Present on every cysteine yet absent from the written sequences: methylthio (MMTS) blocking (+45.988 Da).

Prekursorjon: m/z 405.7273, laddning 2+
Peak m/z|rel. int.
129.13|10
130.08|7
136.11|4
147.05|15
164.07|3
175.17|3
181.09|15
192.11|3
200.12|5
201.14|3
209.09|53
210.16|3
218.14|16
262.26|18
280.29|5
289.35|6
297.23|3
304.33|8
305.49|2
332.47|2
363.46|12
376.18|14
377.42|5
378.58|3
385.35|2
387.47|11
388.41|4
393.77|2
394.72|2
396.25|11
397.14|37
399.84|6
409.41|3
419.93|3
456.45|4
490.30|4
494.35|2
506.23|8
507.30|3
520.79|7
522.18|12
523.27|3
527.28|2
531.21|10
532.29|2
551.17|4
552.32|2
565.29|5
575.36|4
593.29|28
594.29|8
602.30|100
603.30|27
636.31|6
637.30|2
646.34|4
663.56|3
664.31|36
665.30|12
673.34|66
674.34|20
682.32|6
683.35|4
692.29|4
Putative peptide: HAAEIAAK (prob. 99%)
Modifications: none; Molecular formula: C35H59N11O11; Monoisotopic mass: 809.4396 Da; Matched intensity: 70%; Cleavages seen: 6 of 7; From protein: Uncharacterized protein (BEMITA_LOCUS522, A0A9N9ZZE0); Residues: 134-141; Organism: Bemisia tabaci; Observed mass: 809.440 Da; Order not shown by the fragments: E4-I5
Interpreted peaks: y_1-H2O = 129.13, y_1 = 147.05, a_2 = 181.09, y_2-H2O = 200.12, b_2 = 209.09, y_2 = 218.14, precursor-H2O(2+) = 397.14, b_5 = 522.18, b_5 iso1 = 523.27, y_5 = 531.21, y_5 iso1 = 532.29, a_6 = 565.29, b_6 = 593.29, b_6 iso1 = 594.29, y_6 = 602.30, y_6 iso1 = 603.30, a_7 = 636.31, b_7-H2O = 646.34, b_7 = 664.31, b_7 iso1 = 665.30, y_7 = 673.34, y_7 iso1 = 674.34

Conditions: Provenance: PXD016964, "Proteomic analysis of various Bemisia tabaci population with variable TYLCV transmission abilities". The sample analysed here came from Bemisia tabaci. Conditions of this sample: material: whole adult insects; medium: cotton seedlings. Proteins were digested with trypsin. These spectra were measured on LTQ Orbitrap Velos. Low-resolution MS/MS; allow 0.5 m/z on fragment masses.